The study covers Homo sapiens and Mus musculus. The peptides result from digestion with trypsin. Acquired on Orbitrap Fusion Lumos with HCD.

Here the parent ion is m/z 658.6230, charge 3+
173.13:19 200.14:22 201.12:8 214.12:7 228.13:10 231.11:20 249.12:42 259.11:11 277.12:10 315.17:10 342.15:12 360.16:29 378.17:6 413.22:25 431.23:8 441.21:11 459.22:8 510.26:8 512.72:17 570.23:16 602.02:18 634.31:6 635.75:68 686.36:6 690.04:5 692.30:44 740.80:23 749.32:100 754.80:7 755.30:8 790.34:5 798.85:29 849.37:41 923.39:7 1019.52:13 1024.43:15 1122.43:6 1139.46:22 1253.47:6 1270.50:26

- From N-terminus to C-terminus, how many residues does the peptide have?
  A total of 16 residues.

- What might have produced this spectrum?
  * EFTVNIMDTC[+57.0215]ERC[+57.0215]NGK [99%]

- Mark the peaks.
  - 173.13: internal-TV-CO
- 200.14: internal-NI-CO
- 201.12: internal-TV
- 214.12: internal-VN
- 228.13: internal-NI
- 249.12: a2
- 259.11: b2-H2O
- 277.12: b2
- 315.17: internal-TVN
- 360.16: b3-H2O
- 378.17: b3
- 459.22: b4-H2O
- 512.72: y8^2
- 570.23: y9^2
- 634.31: y5
- 635.75: y10^2
- 686.36: b6-H2O
- 692.30: y11^2
- 740.80: y12-NH3^2
- 749.32: y12^2
- 790.34: y13-NH3^2
- 798.85: y13^2
- 849.37: y14^2
- 923.39: y7
- 1024.43: y8
- 1122.43: y9-NH3
- 1139.46: y9
- 1253.47: y10-NH3
- 1270.50: y10

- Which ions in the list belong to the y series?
  y5, y7, y8, y9, y10, y11, y12, y13 and y14.